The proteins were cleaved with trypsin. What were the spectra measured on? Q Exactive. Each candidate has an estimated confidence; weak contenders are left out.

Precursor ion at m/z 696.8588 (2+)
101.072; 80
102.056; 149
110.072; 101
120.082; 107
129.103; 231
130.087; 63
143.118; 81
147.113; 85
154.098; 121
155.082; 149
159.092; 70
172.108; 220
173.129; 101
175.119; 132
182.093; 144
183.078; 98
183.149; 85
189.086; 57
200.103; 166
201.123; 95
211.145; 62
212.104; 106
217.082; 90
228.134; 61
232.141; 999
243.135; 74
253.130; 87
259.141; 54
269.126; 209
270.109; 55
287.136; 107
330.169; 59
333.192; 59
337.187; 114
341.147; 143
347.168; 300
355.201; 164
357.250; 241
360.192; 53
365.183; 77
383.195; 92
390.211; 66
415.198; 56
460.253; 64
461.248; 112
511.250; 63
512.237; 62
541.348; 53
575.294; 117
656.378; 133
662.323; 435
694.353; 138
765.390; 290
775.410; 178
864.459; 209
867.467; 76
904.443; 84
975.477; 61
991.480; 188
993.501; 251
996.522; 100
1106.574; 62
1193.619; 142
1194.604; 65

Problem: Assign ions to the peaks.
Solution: 175.119 y1 +R | 232.141 y2 +G | 347.168 y3 +N(deam) | 460.253 y4 +I | 694.353 y6 +SF | 765.390 y7 +A | 383.195 y7 2+ | 864.459 y8 +V | 993.501 y9 +E | 1193.619 y11 +SI | 200.103 b2 +QA | 287.136 b3 +S | 182.093 b2-H2O | 183.078 b2-NH3 | 269.126 b3-H2O | 270.109 b3-NH3 | 511.250 b5-H2O | 512.237 b5-NH3 | 101.072 a1 | 172.108 a2 | 259.141 a3 | 173.129 int(SI-CO) | 201.123 int(SI) | 243.135 int(IE) | 330.169 int(SIE) | 102.056 imm. E | 120.082 imm. F

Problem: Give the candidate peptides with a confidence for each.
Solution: QASIEVASFIN(deam)GR (0.99)

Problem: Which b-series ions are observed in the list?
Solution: b2 and b3.

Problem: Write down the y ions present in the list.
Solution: y1, y2, y3, y4, y6, y7, y8, y9 and y11.